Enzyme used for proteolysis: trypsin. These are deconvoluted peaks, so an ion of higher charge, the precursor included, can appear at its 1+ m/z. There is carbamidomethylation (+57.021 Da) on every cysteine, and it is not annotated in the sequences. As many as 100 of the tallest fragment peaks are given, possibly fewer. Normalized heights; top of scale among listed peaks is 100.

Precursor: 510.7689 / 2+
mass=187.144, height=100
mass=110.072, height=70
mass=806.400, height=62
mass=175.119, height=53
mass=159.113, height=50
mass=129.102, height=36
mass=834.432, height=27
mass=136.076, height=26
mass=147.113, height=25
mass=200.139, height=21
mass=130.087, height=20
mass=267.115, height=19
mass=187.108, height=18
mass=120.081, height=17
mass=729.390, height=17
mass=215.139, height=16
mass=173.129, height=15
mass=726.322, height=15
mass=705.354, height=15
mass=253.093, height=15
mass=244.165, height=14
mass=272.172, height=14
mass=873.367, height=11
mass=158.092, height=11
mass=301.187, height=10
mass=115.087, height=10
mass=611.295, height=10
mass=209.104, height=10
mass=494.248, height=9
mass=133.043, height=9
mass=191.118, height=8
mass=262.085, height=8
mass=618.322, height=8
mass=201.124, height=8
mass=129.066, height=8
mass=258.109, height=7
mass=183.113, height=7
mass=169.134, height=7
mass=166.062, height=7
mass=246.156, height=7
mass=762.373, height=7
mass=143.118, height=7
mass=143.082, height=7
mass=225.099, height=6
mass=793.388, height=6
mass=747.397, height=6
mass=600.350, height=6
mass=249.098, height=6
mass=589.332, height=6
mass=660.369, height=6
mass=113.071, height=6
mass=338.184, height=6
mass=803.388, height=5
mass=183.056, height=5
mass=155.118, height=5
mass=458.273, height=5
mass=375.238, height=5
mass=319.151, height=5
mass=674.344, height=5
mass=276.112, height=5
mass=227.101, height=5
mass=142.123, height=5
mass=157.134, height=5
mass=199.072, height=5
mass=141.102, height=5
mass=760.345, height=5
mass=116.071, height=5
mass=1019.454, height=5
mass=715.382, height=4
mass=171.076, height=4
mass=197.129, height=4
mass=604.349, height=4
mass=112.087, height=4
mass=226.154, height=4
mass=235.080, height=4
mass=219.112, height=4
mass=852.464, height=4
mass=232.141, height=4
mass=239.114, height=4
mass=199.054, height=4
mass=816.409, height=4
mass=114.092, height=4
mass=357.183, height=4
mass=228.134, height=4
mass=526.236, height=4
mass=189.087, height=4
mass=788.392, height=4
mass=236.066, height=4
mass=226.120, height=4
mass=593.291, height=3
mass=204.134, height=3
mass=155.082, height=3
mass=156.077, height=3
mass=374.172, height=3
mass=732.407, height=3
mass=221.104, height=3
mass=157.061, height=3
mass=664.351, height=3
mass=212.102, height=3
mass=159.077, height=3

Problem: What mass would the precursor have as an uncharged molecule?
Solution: The neutral mass is 1019.523 Da, from (m/z − 1.00728) × 2.

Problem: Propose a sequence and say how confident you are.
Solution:
1. SVSSATLEAR: 99%

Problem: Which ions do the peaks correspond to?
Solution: 112.087 immonium R-NH3; 158.092 y1-NH3; 159.113 a2; 175.119 y1; 187.108 b2; 246.156 y2; 589.332 y5; 660.369 y6; 729.390 y7-H2O; 747.397 y7; 834.432 y8

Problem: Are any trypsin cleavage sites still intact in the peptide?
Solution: No missed sites.

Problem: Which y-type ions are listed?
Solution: y1, y2, y5, y6, y7 and y8.

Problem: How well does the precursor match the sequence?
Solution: Compared with the calculated m/z (510.7696), the error amounts to -1.5 ppm.

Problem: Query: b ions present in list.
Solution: b2.